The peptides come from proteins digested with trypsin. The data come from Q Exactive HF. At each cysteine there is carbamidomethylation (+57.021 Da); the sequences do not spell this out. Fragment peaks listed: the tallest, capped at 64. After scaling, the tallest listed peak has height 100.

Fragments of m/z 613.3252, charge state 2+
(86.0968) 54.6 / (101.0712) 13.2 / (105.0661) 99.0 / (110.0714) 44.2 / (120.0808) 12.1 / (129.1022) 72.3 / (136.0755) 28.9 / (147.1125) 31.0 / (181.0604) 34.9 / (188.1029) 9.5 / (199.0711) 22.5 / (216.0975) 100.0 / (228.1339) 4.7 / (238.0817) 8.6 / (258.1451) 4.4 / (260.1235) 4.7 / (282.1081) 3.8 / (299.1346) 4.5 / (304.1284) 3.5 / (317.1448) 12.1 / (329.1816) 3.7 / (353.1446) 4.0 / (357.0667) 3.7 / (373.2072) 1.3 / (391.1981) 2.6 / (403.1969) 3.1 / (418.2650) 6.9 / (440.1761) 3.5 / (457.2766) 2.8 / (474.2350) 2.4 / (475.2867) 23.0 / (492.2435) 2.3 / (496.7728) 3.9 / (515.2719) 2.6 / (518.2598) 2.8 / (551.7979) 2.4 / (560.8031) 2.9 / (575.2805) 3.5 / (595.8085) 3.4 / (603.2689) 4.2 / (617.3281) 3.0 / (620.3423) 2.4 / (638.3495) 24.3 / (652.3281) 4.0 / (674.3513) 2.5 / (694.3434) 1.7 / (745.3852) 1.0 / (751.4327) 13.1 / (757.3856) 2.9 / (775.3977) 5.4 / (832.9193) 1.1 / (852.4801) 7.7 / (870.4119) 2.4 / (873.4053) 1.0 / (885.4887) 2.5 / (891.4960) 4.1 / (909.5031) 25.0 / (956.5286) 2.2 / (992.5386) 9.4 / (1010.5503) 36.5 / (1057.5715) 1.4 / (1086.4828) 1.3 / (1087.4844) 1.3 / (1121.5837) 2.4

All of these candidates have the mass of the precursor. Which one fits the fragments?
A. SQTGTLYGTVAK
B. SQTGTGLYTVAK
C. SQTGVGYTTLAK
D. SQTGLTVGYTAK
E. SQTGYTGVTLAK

It is A, SQTGTLYGTVAK.

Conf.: firm, 99%
Fragment ions:
ion	m/z
immonium L/I	86.0968
immonium Q	101.0712
y(1)-H2O	129.1022
immonium Y	136.0755
y(1)	147.1125
a(2)	188.1029
b(2)-NH3	199.0711
b(2)	216.0975
internal GTV	258.1451
internal TGT	260.1235
b(3)-H2O	299.1346
b(3)	317.1448
internal GTVA	329.1816
internal TGTL	373.2072
y(4)	418.2650
y(5)-H2O	457.2766
y(5)	475.2867
y(10)-H2O²⁺	496.7728
y(11)-H2O²⁺	560.8031
y(6)-H2O	620.3423
y(6)	638.3495
y(7)	751.4327
y(8)	852.4801
y(9)-H2O	891.4960
y(9)	909.5031
y(10)-H2O	992.5386
y(10)	1010.5503
y(11)-NH3	1121.5837